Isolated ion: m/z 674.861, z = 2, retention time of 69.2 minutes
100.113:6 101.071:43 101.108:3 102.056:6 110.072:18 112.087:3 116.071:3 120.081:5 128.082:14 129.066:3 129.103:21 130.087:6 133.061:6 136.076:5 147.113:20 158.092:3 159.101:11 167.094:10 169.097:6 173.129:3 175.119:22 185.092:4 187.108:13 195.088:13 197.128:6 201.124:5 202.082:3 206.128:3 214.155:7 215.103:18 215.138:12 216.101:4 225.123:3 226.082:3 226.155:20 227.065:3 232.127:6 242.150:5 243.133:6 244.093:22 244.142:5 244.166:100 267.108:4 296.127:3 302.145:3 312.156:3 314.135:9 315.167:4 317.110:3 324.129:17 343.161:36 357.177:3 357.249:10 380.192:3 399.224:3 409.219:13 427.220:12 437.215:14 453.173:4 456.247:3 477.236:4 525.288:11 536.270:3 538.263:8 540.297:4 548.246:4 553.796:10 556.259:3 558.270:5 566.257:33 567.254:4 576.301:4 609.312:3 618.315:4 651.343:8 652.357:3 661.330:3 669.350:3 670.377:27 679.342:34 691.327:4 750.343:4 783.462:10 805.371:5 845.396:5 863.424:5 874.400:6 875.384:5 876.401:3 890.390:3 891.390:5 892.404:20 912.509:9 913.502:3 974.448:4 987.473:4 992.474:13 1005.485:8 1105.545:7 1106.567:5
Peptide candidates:
* LEGHEIPSELPK: 99%
Mods: none | Molecular formula: C60H97N15O20 | Theoretical neutral mass: 1347.7034 Da | Share of listed intensity explained: 56% | Backbone bonds with an ion: 10 of 11 | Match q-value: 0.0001 | Measured neutral mass: 1347.707 Da
Ion assignments: 244.166 is y2; 679.342 is b6; 566.257 is b5; 670.377 is y6; 129.103 is y1-18; 147.113 is y1; 226.155 is y2-18; 110.072 is imm H; 324.129 is internal-EGH; 437.215 is b4; 992.474 is b9; 409.219 is a4; 195.088 is internal-GH; 215.138 is a2; 427.220 is internal-EIPS; 525.288 is y9^2; 167.094 is internal-GH-28; 357.249 is y3; 553.796 is y10^2; 783.462 is y7; 912.509 is y8; 314.135 is internal-PSE; 538.263 is a5; 651.343 is a6; 1105.545 is b10; 102.056 is imm E; 243.133 is b2; 130.087 is y1-17; 863.424 is b8; 267.108 is internal-HE; 548.246 is b5-18; 618.315 is y11^2; 185.092 is internal-PS; 453.173 is internal-EGHE; 974.448 is b9-18; 101.108 is imm K; 225.123 is b2-18; 609.312 is y11-18^2; 380.192 is internal-HEI; 661.330 is b6-18

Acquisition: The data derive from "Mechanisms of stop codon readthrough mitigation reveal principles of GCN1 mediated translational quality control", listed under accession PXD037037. Species listed for the study: Caenorhabditis elegans and Homo sapiens. The digestion used trypsin. Mass spectrometer Q Exactive HF, fragmentation HCD.